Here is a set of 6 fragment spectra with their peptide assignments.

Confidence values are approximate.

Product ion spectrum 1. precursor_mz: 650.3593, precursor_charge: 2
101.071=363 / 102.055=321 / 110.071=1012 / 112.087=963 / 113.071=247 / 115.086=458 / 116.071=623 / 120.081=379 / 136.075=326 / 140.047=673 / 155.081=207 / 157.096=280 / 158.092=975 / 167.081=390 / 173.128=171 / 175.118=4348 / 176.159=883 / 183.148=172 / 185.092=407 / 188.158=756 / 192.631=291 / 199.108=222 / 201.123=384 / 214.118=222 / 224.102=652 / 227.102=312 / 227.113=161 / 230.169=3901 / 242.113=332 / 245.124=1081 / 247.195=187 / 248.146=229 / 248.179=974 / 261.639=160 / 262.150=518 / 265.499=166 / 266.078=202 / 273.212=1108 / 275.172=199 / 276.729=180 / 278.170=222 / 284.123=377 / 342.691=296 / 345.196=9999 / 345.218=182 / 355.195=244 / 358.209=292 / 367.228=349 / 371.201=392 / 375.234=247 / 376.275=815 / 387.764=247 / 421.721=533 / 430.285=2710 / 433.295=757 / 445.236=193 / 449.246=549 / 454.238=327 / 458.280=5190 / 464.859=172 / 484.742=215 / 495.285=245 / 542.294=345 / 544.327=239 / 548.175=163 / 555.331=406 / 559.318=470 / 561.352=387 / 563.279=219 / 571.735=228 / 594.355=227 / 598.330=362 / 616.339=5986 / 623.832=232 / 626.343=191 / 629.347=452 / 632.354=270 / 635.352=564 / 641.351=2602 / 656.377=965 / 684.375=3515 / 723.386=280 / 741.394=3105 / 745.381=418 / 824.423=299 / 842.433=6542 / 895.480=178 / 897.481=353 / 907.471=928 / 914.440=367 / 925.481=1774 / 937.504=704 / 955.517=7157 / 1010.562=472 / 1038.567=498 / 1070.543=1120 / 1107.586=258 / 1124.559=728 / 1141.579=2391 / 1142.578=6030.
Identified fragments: E immonium at 102.055; R-NH3 immonium at 112.087; int GP at 155.081; int PS-CO at 157.096; y1-NH3 at 158.092; int PS-H2O at 167.081; int SL-CO at 173.128; y1 at 175.118; int PS at 185.092; int PE-CO at 199.108; int SL at 201.123; int GPS-H2O at 224.102; int PE at 227.102; tag ion at 230.169; int GPS at 242.113; y2-NH3 at 245.124; y2 at 262.150; int PEG at 284.123; b1 at 345.196; int GPSL at 355.195; y3-NH3 at 358.209; y3 at 375.234; y8 2+ at 421.721; a2 at 430.285; y4-NH3 at 445.236; b2 at 458.280; y5-NH3 at 542.294; b3 at 555.331; y5 at 559.318; y6-H2O at 598.330; y6 at 616.339; prec-H2O 2+ at 641.351; a4 at 656.377; b4 at 684.375; b5-H2O at 723.386; b5 at 741.394; y7 at 745.381; y8-H2O at 824.423; y8 at 842.433; a7 at 897.481; b7-H2O at 907.471; b7 at 925.481; y9-H2O at 937.504; y9 at 955.517; a8 at 1010.562; b8 at 1038.567; b9-H2O at 1107.586
Top candidate: [TMT6plex]-DLPEGPSLSR
ID confidence: 99%
Organism: Nematostella vectensis
Observed mass: 1298.704 Da

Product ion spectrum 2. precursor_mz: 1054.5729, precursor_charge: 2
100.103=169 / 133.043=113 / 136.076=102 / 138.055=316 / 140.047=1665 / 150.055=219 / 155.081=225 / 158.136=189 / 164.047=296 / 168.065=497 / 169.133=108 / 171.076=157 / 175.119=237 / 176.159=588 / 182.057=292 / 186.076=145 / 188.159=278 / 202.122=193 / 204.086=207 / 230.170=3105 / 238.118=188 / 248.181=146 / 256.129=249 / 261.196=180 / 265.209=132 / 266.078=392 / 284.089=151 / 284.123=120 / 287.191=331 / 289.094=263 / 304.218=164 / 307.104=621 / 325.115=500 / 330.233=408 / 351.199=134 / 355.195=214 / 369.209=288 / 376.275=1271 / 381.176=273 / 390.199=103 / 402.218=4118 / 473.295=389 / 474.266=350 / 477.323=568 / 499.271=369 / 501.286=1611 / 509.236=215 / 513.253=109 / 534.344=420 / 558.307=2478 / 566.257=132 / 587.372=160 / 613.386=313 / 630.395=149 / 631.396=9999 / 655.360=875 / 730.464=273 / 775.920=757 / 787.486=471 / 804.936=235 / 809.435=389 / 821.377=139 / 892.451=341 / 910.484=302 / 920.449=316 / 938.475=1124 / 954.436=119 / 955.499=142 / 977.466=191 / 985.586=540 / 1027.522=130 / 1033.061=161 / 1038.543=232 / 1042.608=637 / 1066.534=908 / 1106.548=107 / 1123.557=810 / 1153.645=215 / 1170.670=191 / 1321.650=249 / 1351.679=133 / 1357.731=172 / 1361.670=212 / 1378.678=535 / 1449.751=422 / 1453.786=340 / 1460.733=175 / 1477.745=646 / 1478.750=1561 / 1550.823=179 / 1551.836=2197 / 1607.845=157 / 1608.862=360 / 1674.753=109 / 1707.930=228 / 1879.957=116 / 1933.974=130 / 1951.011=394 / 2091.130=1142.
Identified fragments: int GP at 155.081; tag ion at 230.170; int GPT-H2O at 238.118; int GPT at 256.129; int PGE at 284.123; b1 at 287.191; int PTGV at 355.195; y1 at 376.275; int PPGE at 381.176; b2 at 402.218; a3 at 473.295; y2 at 477.323; b3 at 501.286; int PPGEQ at 509.236; y3 at 534.344; b4 at 558.307; int PPGEQG at 566.257; y4-H2O at 613.386; y4 at 631.396; b5 at 655.360; y5 at 730.464; y14 2+ at 775.920; y6 at 787.486; b7 at 809.435; a8 at 910.484; b8 at 938.475; y8 at 985.586; a9 at 1038.543; y9 at 1042.608; b9 at 1066.534; b10 at 1123.557; y10-NH3 at 1153.645; y10 at 1170.670; b12 at 1321.650; b13 at 1378.678; a14 at 1449.751; y13 at 1453.786; b14 at 1477.745; y14 at 1550.823; y15 at 1607.845
Top candidate: [TMT6plex]-GDVGPPGEQGPTGVPGTK[TMT6plex]
ID confidence: 99%
Organism: Nematostella vectensis
Observed mass: 2107.131 Da

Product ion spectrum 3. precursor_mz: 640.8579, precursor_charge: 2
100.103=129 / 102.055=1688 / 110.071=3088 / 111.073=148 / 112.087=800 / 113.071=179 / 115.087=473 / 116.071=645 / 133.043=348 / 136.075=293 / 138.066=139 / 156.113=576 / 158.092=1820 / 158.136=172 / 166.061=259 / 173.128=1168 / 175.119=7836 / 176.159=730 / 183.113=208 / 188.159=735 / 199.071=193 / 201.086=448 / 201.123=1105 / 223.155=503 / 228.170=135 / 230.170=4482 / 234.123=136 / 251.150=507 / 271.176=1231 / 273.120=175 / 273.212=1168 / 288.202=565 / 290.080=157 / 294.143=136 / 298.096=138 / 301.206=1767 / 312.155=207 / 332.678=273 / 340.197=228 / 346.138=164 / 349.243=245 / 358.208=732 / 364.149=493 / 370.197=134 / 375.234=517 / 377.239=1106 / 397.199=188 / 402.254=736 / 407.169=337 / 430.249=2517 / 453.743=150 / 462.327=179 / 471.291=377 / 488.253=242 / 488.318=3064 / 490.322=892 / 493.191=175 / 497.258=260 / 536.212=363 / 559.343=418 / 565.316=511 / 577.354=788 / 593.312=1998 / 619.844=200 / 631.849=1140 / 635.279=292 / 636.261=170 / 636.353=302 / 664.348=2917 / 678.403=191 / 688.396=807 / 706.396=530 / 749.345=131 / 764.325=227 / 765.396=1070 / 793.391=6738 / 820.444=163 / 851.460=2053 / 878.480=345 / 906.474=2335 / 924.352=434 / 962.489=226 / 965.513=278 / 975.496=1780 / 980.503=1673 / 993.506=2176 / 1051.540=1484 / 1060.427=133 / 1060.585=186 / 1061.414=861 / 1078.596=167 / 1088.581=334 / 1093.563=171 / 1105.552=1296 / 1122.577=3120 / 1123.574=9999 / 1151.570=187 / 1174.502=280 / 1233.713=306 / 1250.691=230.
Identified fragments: E immonium at 102.055; R-NH3 immonium at 112.087; Y immonium at 136.075; y1-NH3 at 158.092; int LS-CO at 173.128; y1 at 175.119; int LS-H2O at 183.113; int AE at 201.086; int LS at 201.123; tag ion at 230.170; y2-NH3 at 271.176; a1 at 273.212; y2 at 288.202; b1 at 301.206; int EYA-H2O at 346.138; y3-NH3 at 358.208; int EYA at 364.149; y3 at 375.234; a2 at 402.254; b2 at 430.249; y4-NH3 at 471.291; y4 at 488.318; int EYAE at 493.191; a3 at 565.316; b3 at 593.312; prec-H2O 2+ at 631.849; a4 at 636.353; b4 at 664.348; y6 at 688.396; a5 at 765.396; b5 at 793.391; y7 at 851.460; a6 at 878.480; b6 at 906.474; y8-H2O at 962.489; a7 at 965.513; b7-H2O at 975.496; y8 at 980.503; b7 at 993.506; b8-H2O at 1088.581
Top candidate: [TMT6plex]-AEYAELSLR
ID confidence: 99%
Observed mass: 1279.701 Da

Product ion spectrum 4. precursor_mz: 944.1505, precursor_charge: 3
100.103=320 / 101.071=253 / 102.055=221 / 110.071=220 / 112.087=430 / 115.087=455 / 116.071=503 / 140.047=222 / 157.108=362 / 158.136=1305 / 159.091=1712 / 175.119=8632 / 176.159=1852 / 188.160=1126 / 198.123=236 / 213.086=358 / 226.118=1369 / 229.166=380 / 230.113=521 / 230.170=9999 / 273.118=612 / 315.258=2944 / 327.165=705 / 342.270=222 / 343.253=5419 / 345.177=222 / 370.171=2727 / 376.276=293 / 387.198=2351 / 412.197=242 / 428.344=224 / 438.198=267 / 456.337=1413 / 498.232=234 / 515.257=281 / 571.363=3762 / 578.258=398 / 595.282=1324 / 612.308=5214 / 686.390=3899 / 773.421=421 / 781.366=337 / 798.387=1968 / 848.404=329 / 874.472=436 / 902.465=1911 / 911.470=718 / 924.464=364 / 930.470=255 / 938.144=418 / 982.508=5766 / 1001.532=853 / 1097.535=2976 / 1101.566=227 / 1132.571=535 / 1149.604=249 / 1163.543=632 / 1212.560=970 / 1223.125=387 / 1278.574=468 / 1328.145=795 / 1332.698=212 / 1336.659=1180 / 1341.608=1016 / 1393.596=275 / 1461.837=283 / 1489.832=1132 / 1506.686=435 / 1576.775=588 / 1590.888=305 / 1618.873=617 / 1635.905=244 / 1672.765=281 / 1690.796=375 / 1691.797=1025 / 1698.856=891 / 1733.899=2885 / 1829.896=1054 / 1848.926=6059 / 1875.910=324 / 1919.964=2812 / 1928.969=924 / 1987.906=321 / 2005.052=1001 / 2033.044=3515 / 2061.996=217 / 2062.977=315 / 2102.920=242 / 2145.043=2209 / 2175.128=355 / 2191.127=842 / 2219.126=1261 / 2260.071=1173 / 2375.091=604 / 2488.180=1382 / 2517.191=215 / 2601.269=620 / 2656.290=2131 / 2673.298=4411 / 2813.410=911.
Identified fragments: Q immonium at 101.071; E immonium at 102.055; R-NH3 immonium at 112.087; y1-H2O at 157.108; W immonium at 159.091; y1 at 175.119; int PQ-CO at 198.123; int PD at 213.086; int PQ at 226.118; tag ion at 230.170; y2-NH3 at 273.118; a1 at 315.258; b1 at 343.253; y3-NH3 at 370.171; y3 at 387.198; int WPQ at 412.197; a2 at 428.344; int PQPD at 438.198; b2 at 456.337; y4-NH3 at 498.232; y4 at 515.257; b3 at 571.363; y5-NH3 at 595.282; y5 at 612.308; b4 at 686.390; b5 at 773.421; y6-NH3 at 781.366; y6 at 798.387; a6 at 874.472; b6 at 902.465; y7 at 911.470; prec-H2O 3+ at 938.144; y8 at 982.508; b7 at 1001.532; y9 at 1097.535; b8 at 1132.571; y10 at 1212.560; y11 at 1341.608; a9 at 1461.837; b9 at 1489.832; a10 at 1590.888; b10 at 1618.873; y12 at 1698.856; b11 at 1733.899; y13 at 1829.896; b12 at 1848.926; b13 at 1919.964; y14 at 1928.969; a14 at 2005.052; b14 at 2033.044; y16 at 2145.043; a15 at 2191.127; b15 at 2219.126; y17 at 2260.071; y18 at 2375.091; y19 at 2488.180
Top candidate: [TMT6plex]-IIDDSEVMK[TMT6plex]EDDALWPQPDR
ID confidence: 99%
Organism: Nematostella vectensis
Observed mass: 2829.430 Da

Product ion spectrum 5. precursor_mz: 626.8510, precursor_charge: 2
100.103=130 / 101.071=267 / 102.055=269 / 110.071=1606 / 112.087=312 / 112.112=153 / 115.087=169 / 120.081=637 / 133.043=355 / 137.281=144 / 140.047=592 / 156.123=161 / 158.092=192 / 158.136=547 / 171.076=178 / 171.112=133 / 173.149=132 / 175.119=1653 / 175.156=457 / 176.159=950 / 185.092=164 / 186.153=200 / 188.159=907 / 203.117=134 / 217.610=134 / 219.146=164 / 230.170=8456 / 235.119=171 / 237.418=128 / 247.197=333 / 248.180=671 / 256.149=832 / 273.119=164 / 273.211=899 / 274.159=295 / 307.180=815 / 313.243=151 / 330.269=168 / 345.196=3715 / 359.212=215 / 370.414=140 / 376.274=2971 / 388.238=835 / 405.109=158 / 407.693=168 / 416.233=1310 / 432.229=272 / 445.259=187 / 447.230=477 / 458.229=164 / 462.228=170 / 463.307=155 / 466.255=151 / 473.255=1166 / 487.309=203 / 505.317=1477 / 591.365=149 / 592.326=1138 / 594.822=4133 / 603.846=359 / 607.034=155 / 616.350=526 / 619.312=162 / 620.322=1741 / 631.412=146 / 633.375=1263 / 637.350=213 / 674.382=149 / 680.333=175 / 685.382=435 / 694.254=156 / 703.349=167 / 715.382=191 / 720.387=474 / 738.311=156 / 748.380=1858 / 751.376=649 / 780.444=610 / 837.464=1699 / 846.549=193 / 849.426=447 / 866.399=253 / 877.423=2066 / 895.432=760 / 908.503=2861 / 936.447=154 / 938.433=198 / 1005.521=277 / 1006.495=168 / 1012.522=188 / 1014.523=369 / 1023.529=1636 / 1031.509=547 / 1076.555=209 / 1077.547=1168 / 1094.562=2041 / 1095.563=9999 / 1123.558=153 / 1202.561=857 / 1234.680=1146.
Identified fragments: Q immonium at 101.071; E immonium at 102.055; F immonium at 120.081; tag ion at 230.170; b1 at 345.196; y1 at 376.274; a2 at 388.238; b2 at 416.233; a3 at 445.259; b3 at 473.255; y2-H2O at 487.309; y2 at 505.317; a4 at 592.326; y3-NH3 at 616.350; b4 at 620.322; y3 at 633.375; a5 at 720.387; b5 at 748.380; y4 at 780.444; y5 at 837.464; a6 at 849.426; b6 at 877.423; y6 at 908.503
Top candidate: [TMT6plex]-DAGFQEK[TMT6plex]
ID confidence: 99%
Organism: Nematostella vectensis
Observed mass: 1251.687 Da

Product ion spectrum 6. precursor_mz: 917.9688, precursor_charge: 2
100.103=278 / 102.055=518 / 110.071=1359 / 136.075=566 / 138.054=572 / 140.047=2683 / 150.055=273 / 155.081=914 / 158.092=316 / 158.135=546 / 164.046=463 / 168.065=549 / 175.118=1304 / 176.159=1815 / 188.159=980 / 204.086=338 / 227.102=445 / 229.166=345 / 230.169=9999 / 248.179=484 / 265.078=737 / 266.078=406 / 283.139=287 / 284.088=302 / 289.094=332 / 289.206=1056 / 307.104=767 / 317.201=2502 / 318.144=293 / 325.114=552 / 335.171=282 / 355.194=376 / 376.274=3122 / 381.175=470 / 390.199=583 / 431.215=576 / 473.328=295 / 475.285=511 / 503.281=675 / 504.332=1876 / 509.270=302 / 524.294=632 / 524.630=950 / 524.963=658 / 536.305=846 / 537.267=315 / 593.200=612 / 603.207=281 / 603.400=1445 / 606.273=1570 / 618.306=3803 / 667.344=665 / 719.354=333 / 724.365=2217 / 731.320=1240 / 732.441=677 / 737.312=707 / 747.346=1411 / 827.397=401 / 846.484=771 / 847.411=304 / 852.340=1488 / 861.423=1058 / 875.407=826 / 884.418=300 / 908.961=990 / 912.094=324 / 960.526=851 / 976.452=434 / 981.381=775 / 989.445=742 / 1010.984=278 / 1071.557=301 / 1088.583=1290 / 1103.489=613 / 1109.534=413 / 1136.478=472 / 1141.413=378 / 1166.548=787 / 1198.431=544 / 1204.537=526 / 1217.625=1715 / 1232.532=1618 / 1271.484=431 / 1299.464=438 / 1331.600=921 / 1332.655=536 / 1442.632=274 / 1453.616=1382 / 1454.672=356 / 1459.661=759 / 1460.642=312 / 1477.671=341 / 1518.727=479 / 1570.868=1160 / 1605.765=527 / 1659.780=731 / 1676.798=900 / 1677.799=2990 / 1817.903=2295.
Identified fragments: E immonium at 102.055; tag ion at 230.169; a1 at 289.206; b1 at 317.201; y1 at 376.274; a2 at 475.285; b2 at 503.281; y2 at 504.332; y3 at 603.400; b3 at 618.306; a4 at 719.354; y4 at 732.441; b4 at 747.346; y5 at 846.484; a5 at 847.411; b5 at 875.407; prec-H2O 2+ at 908.961; y6 at 960.526; b6 at 989.445; y7-NH3 at 1071.557; y7 at 1088.583; b7 at 1103.489; a8 at 1204.537; y8 at 1217.625; b8 at 1232.532; b9 at 1331.600; y9 at 1332.655; b10-NH3 at 1442.632; b10 at 1459.661; y10 at 1518.727
Top candidate: [TMT6plex]-SWDEQNNEVQK[TMT6plex]
ID confidence: 99%
Organism: Nematostella vectensis
Observed mass: 1833.923 Da

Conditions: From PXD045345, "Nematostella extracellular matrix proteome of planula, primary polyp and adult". The analysed material came from Nematostella vectensis. Digestion enzyme: trypsin. What were the spectra measured on? Q Exactive.